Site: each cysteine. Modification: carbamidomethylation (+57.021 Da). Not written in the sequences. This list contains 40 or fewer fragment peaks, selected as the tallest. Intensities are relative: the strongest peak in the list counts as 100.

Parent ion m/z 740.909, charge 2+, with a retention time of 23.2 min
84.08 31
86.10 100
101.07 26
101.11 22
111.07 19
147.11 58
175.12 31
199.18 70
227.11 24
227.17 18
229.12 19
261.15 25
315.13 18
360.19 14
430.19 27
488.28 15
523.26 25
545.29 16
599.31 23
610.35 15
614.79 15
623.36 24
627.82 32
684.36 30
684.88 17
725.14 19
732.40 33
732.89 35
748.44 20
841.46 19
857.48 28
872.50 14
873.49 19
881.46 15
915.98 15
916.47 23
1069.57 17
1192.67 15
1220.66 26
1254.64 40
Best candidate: ILGQEVAFININK and a sodium ion in place of a proton (+21.982 Da), position not fixed by the fragments
Estimated confidence: 90%
Ions assigned: imm K-NH3 84.08, imm L/I 86.10, imm Q 101.07, imm K 101.11, y1 147.11, a2 199.18, y2 261.15, y4 488.28, y10(2+) 599.31, y11(2+) 627.82, y12(2+) 684.36, parent-NH3(2+) 732.40, y6 748.44, y9 1069.57, a11 1192.67, b11 1220.66, y11 1254.64

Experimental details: Proteins were proteolysed with trypsin. Peptide fragmentation: CID.